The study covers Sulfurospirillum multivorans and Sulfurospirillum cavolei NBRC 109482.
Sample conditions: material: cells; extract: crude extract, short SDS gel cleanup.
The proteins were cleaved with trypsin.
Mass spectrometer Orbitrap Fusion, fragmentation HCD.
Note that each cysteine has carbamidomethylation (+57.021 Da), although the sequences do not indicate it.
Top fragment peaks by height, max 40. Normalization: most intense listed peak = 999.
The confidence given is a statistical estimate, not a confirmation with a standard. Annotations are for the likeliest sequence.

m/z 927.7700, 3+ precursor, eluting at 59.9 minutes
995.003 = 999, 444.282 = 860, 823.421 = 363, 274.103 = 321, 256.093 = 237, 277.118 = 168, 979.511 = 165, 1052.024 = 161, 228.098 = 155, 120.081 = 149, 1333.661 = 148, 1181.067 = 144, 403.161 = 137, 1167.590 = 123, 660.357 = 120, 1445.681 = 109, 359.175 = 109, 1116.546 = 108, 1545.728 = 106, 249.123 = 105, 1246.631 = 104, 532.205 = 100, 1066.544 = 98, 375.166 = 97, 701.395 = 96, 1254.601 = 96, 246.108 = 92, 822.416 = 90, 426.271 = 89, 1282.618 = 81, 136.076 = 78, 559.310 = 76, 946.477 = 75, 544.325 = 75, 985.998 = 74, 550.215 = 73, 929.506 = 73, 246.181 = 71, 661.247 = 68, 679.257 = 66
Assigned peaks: 120.081 -> F immonium; 136.076 -> Y immonium; 246.108 -> a3; 246.181 -> y2; 249.123 -> int(TF); 256.093 -> b3-18; 274.103 -> b3; 277.118 -> int(FE); 403.161 -> b4-18; 426.271 -> y4-18; 444.282 -> y4; 532.205 -> b5-18; 544.325 -> int(PPLHV); 550.215 -> b5; 559.310 -> y5; 660.357 -> y6; 661.247 -> b6-18; 679.257 -> b6; 823.421 -> y7; 946.477 -> y17(2+); 979.511 -> y9; 985.998 -> y18-18(2+); 995.003 -> y18(2+); 1052.024 -> y19(2+); 1066.544 -> y10; 1116.546 -> y20(2+); 1167.590 -> y11; 1181.067 -> y21(2+); 1254.601 -> y22(2+); 1282.618 -> y12; 1445.681 -> y13
Putative peptide: DGTFEENPPLHVYDTSGVYTDPTVK (high)
Molecular formula: C124H181N29O44; Mass error: +2.3 ppm; Share of listed intensity explained: 85%; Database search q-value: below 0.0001; From protein: Phosphomethylpyrimidine synthase (thiC, A0AA86DXF0); Neutral mass: 2780.288 Da; Order taken from the database: D1-T3, P9-V12, G17-V18, P22-T23, V24-K25
Probable second peptide in the scan: IMNYSSTEDLGEVLQR (2+), giving 359.175 -> b3; 701.395 -> y6; 929.506 -> y8; 1246.631 -> y11; 1333.661 -> y12